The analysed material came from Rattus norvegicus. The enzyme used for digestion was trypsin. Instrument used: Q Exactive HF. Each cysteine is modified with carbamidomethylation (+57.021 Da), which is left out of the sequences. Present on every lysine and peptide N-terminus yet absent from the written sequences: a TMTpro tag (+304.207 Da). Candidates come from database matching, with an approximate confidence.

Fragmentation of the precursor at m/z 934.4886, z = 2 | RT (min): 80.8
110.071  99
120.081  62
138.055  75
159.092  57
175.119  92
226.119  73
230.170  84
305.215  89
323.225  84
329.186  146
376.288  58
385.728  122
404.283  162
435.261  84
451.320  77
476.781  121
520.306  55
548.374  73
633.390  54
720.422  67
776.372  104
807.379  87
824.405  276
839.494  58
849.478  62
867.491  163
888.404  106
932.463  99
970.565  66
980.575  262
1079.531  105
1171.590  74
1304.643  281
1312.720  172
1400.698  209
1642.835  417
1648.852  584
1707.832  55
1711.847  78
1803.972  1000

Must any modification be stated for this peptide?
Yes. To be listed: oxidation on M12.

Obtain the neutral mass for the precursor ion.
1866.963 Da, calculated as (m/z − 1.00728) × 2.

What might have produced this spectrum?
1. VTQSFLPPGWEM(ox)R [confident]

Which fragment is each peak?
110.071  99 none
120.081  62 imm. F
138.055  75 none
159.092  57 imm. W
175.119  92 y1
226.119  73 none
230.170  84 none
305.215  89 whole tag
323.225  84 none
329.186  146 none
376.288  58 a1
385.728  122 none
404.283  162 b1
435.261  84 none
451.320  77 none
476.781  121 none
520.306  55 none
548.374  73 none
633.390  54 b3
720.422  67 b4
776.372  104 none
807.379  87 none
824.405  276 y7-CH4SO
839.494  58 a5
849.478  62 b5-H2O
867.491  163 b5
888.404  106 y7
932.463  99 none
970.565  66 none
980.575  262 b6
1079.531  105 none
1171.590  74 y10-CH4SO
1304.643  281 none
1312.720  172 none
1400.698  209 y12-CH4SO
1642.835  417 none
1648.852  584 none
1707.832  55 none
1711.847  78 none
1803.972  1000 none

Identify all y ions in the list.
y1 and y7.

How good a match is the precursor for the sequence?
The m/z calculates to 934.4884, so the error is +0.2 ppm.

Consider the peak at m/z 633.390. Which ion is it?
The signal at m/z 633.390 is annotated b3: the first 3 residues (VTQ), charge 1+.